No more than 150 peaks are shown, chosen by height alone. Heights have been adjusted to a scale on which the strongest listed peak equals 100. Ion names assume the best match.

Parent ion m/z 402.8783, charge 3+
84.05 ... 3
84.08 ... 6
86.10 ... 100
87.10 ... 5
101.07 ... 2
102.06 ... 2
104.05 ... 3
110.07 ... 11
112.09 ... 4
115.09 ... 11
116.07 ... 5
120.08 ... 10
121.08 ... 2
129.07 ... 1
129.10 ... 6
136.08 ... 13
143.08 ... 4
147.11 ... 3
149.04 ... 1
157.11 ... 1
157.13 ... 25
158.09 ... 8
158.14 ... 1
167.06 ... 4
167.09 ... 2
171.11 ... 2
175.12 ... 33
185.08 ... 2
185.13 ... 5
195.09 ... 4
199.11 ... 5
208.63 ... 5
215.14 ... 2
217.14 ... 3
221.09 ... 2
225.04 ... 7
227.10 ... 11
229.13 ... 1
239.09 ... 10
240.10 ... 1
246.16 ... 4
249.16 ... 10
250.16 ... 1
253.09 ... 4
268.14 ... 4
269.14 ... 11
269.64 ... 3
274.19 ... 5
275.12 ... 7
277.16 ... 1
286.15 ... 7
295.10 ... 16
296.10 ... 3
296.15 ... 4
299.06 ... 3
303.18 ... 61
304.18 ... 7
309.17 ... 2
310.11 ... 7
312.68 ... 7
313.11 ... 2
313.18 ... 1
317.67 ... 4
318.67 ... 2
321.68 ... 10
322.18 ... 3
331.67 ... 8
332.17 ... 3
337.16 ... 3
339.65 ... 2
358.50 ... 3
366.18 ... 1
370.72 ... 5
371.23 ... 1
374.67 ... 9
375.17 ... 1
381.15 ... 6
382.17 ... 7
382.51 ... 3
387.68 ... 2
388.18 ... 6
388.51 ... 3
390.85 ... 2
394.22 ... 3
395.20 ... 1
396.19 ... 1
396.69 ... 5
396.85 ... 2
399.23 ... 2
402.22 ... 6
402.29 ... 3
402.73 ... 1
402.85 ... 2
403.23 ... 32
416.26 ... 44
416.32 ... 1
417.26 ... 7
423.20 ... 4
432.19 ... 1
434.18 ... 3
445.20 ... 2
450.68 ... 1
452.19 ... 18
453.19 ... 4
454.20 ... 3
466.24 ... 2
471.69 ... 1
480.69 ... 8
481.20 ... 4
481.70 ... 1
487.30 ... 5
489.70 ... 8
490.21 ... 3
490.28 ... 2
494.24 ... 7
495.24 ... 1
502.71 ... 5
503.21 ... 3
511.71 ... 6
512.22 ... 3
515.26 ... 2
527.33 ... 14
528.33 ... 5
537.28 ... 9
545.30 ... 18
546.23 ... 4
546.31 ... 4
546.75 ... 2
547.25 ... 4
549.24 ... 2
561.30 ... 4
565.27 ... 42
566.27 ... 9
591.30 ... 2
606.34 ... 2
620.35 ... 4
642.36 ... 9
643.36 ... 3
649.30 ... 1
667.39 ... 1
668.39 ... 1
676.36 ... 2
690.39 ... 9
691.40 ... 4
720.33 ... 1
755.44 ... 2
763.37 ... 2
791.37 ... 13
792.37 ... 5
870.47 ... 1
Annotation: y1 at 175.12; y2 at 246.16; y3 at 303.18; y4 at 416.26; y4(2+) at 208.63; y5 at 545.30; y6 at 642.36; y6(2+) at 321.68; y7 at 755.44; y8 at 870.47; b2 at 143.08; b4 at 337.16; b5 at 452.19; b6 at 565.27; b7(2+) at 331.67; b8 at 791.37; b8(2+) at 396.19; y1-H2O at 157.11; y1-NH3 at 158.09; y2-NH3 at 229.13; y3-NH3 at 286.15; y4-NH3 at 399.23; y6-H2O(2+) at 312.68; b5-H2O at 434.18; a2 at 115.09; a4 at 309.17; a6 at 537.28; a8 at 763.37; internal AG-CO at 101.07; internal AG at 129.07; internal GH-CO at 167.09; internal IG at 171.11; internal GH at 195.09; internal PE-CO at 199.11; internal PE at 227.10; internal HD at 253.09; internal GHD at 310.11; internal HDL at 366.18; internal AGHD at 381.15; internal GHDL at 423.20; imm(E-H2O) at 84.05; imm(L/I) at 86.10; imm(E) at 102.06; imm(H) at 110.07; imm(R-NH3) at 112.09; imm(L/I) 13C at 87.10; y3 13C at 304.18; y6-H2O(2+) 13C at 313.18; y6(2+) 13C at 322.18; b7(2+) 13C at 332.17; y4 13C at 417.26; b5 13C at 453.19; b6 13C at 566.27; y6 13C at 643.36; b8 13C at 792.37
Top hit: AAGHDLPEIGAR
Confidence in the match: very high, 99%
Share of listed intensity explained: 56% | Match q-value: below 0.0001 | Protein match: 2-octaprenylphenol hydroxylase (Pden_4510, A1BAN0) | Protein positions: 261-272 | Protein's organism: Paracoccus denitrificans | Order not shown by the fragments: G3-H4

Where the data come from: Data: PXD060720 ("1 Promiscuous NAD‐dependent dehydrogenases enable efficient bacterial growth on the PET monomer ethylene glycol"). The sample was obtained from Paracoccus denitrificans SD1. The sample: material: cells. The peptides result from digestion with trypsin. Tandem mass spectra were obtained on Orbitrap Exploris 480 by means of HCD fragmentation.